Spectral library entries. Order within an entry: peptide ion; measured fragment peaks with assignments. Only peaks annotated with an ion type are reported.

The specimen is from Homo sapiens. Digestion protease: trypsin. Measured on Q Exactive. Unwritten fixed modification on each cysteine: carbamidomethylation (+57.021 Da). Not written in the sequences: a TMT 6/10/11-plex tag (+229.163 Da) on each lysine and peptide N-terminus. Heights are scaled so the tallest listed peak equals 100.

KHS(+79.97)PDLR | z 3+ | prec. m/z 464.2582
• 110.071 ... 19 [H immonium]
• 112.087 ... 7 [R-NH3 immonium]
• 158.092 ... 9 [y1-NH3]
• 175.119 ... 32 [y1]
• 230.170 ... 49 [whole tag]
• 271.176 ... 9 [y2-NH3]
• 288.203 ... 100 [y2]
• 294.217 ... 4 [b1²⁺]
• 362.746 ... 7 [b2²⁺]
• 397.258 ... 19 [b3-H3PO4²⁺]
• 431.598 ... 12 [p-H3PO4³⁺]
• 445.785 ... 4 [b4-H3PO4²⁺]
• 500.283 ... 6 [y4]
• 503.297 ... 29 [b5-H3PO4²⁺]
• 587.428 ... 5 [b1]
• 706.363 ... 3 [y6-H3PO4]
Probability: 99%

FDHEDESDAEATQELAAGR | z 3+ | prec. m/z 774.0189
• 110.071 ... 52 [H immonium]
• 120.080 ... 14 [F immonium]
• 158.092 ... 26 [y1-NH3]
• 175.119 ... 85 [y1]
• 215.113 ... 9 [y2-NH3]
• 217.081 ... 9 [int. ES]
• 230.113 ... 14 [int. TQ]
• 230.170 ... 39 [whole tag]
• 232.140 ... 11 [y2]
• 245.076 ... 12 [int. ED]
• 286.150 ... 10 [y3-NH3]
• 303.177 ... 11 [y3]
• 315.165 ... 24 [b3²⁺]
• 374.214 ... 22 [y4]
• 377.238 ... 9 [b1]
• 379.686 ... 20 [b4²⁺]
• 437.199 ... 76 [b5²⁺]
• 487.296 ... 31 [y5]
• 492.264 ... 100 [b2]
• 501.720 ... 23 [b6²⁺]
• 593.745 ... 14 [b8-H2O²⁺]
• 601.329 ... 11 [a3]
• 602.750 ... 33 [b8²⁺]
• 616.339 ... 24 [y6]
• 629.323 ... 42 [b3]
• 727.371 ... 15 [y7-NH3]
• 744.398 ... 15 [y7]
• 758.369 ... 26 [b4]
• 845.445 ... 27 [y8]
• 873.392 ... 18 [b5]
• 916.481 ... 30 [y9]
• 1045.522 ... 12 [y10]
• 1116.560 ... 10 [y11]
Probability: 99%